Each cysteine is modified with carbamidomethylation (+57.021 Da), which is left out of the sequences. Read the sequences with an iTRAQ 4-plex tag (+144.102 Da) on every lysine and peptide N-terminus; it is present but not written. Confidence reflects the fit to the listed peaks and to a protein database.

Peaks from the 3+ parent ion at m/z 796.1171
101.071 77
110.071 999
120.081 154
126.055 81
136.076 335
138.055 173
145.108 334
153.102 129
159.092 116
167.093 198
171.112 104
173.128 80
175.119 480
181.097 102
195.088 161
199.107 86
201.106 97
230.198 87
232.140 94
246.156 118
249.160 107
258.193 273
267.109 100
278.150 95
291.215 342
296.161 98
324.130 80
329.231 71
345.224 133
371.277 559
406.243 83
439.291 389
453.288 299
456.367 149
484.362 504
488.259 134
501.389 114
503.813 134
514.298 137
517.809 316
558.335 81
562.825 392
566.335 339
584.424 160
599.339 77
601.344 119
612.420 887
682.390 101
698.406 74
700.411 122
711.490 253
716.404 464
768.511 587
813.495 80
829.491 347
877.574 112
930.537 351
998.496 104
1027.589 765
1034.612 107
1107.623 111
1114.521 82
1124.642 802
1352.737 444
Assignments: imm. Q 101.071, imm. H 110.071, intact tag 145.108, internal GH-28 167.093, internal LG 171.112, y_1 175.119, internal PT-18 181.097, internal GH 195.088, internal PT 199.107, a_1 230.198, y_2 232.140, b_1 258.193, internal HE 267.109, internal PPT-18 278.150, internal PPT 296.161, internal GHE 324.130, y_3 345.224, b_2 371.277, y_8-18^2 406.243, b_7^2 453.288, a_3 456.367, b_3 484.362, y_10^2 514.298, b_8^2 517.809, y_5 558.335, y_11^2 562.825, b_9^2 566.335, a_4 584.424, b_4 612.420, b_5 711.490, y_7 716.404, b_6 768.511, y_8 829.491, y_9 930.537, y_10 1027.589, b_8 1034.612, y_11-17 1107.623, y_11 1124.642, y_13 1352.737
Sequence: LLIQVGHEPMPPTLGTNVLGR [high]
Elemental formula: C104[13C]3H180N29[15N]O29S | Precursor error: -1.2 ppm | Explained intensity: 77% | Bonds covered: 18 of 20 | From protein: Mitochondrial carrier homolog 1 (Mtch1, Q791T5) | Location: 104-124 | Protein's organism: Mus musculus | Precursor neutral mass: 2385.329 Da | Stretches of unproven order: G15-T16, N17-V18

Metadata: In terms of species, the sample is from Mus musculus. Sample details: material: sperm; itraq mix: Cmtm4 knockout and wild type. Enzymatic digestion was performed using trypsin. Instrument: Q Exactive.